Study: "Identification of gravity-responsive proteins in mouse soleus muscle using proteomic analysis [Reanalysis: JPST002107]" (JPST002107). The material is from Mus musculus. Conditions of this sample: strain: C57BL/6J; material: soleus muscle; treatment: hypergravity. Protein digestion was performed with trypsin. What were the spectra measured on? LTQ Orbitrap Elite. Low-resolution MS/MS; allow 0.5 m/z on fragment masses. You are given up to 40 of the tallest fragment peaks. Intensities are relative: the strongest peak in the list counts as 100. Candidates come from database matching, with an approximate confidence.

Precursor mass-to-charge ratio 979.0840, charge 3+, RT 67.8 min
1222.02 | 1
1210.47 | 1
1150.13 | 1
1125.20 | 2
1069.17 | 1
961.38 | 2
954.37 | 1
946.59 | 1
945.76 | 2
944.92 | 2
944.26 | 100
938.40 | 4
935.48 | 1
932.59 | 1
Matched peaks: nothing assigned
Shortlist: no confident match